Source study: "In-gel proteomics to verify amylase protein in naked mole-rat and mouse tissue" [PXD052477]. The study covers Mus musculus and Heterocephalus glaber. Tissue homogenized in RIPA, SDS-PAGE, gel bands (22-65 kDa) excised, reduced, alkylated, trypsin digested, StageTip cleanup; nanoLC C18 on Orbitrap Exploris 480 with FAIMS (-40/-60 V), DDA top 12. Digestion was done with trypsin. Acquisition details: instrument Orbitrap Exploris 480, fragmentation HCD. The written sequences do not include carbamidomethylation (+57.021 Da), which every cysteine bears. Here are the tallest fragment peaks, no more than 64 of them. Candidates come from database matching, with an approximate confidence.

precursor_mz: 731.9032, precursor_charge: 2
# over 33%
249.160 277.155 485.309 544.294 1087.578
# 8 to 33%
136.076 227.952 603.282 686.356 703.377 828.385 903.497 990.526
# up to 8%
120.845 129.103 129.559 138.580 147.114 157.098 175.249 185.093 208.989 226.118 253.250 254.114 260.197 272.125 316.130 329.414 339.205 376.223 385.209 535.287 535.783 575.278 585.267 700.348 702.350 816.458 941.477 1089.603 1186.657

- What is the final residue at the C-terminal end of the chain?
  K, lysine.

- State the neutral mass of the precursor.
  1461.792 Da = 2 × (m/z − 1.00728).

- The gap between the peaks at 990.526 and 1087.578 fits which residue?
  The interval measures 97.052 and matches proline (P), residue mass 97.053.

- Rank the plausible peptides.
  LYVPSSLW(diox)PQIK
How sure: 0.90
Lower-ranked matches: n/a

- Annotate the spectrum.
    129.10 y1-H2O
  136.08 imm Y
  147.11 y1
  157.10 internal PS-CO
  185.09 internal PS
  226.12 internal PQ
  249.16 a2
  254.11 internal PSS-H2O
  260.20 y2
  272.13 internal PSS
  277.16 b2
  316.13 internal W(diox)P
  339.21 internal PQI
  376.22 b3
  385.21 internal PSSL
  485.31 y4
  535.29 y9-H2O++
  535.78 y9-NH3++
  544.29 y9++
  603.28 internal PSSLW(diox)
  686.36 y5-NH3
  703.38 y5
  816.46 y6
  903.50 y7
  990.53 y8
  1087.58 y9
  1186.66 y10